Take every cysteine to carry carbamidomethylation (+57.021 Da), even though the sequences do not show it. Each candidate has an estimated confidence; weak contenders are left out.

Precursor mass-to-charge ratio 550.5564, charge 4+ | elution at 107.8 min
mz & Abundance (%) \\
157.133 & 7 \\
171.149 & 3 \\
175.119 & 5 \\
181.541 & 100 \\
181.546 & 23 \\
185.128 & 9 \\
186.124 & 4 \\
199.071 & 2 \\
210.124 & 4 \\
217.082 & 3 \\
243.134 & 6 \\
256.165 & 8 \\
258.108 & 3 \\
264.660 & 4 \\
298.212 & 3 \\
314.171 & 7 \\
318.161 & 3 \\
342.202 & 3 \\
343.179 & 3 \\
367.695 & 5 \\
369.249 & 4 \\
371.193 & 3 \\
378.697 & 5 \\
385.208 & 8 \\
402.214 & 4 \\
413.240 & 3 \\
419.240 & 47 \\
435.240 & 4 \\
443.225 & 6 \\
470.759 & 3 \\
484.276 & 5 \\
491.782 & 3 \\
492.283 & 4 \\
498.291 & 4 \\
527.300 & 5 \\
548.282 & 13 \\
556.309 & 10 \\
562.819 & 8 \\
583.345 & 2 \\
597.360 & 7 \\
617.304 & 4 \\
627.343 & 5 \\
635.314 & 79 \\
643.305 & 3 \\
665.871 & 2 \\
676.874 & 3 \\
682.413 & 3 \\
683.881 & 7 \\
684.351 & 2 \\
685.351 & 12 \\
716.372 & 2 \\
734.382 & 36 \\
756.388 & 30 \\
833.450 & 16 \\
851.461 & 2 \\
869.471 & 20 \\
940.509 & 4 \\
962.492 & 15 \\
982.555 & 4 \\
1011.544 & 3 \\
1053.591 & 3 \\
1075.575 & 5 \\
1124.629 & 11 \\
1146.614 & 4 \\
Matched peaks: y1 = 175.12, y3 = 419.24, y3^2+ = 210.12, y4 = 548.28, y5 = 635.31, y5^2+ = 318.16, y6 = 734.38, y6^2+ = 367.70, y7 = 833.45, y8 = 962.49, y9 = 1075.58, y10 = 1146.61, y12^2+ = 665.87, b2 = 186.12, b5 = 443.23, b6 = 556.31, b7 = 685.35, b7^2+ = 343.18, b8 = 756.39, b8^2+ = 378.70, b9 = 869.47, b9^2+ = 435.24, b10 = 982.56, b10^2+ = 491.78, b11 = 1053.59, b11^2+ = 527.30, b12 = 1124.63, b12^2+ = 562.82, b14^2+ = 683.88, y3-17 = 402.21, y5-18 = 617.30, y6-18 = 716.37, b9-18 = 851.46, int(AI-28) = 157.13, int(AI) = 185.13, int(SE-18) = 199.07, int(SE) = 217.08, int(IE) = 243.13, int(LAA) = 256.17, int(GEA) = 258.11, int(AIL) = 298.21, int(EAI) = 314.17, int(LEV) = 342.20, int(AILA) = 369.25, int(GEAI) = 371.19, int(AIEA) = 385.21, int(ALEV) = 413.24
Assignment: GKGEAIEAILAALEVVSEPFR
P(correct): 0.99
Modified residues: none; Molecular formula: C99H163N25O31; Error: +0.8 ppm; Backbone bonds with an ion: 16 of 20; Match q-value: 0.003; Protein's organism: Homo sapiens; Neutral mass: 2198.196 Da; Termini: one end was not made by the enzyme; Residues whose order the peaks leave open: G1-K2, G3-A5, P19-F20

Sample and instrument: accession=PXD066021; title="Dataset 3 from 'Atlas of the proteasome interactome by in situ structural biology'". In terms of species, the sample is from Homo sapiens. The sample: strain: HCT116; material: cells; genotype: RPN11 biotin-TEV tagged knock-in; treatment: in situ SDA UV crosslinking. The proteins were cleaved with trypsin. Data acquired on Orbitrap Eclipse.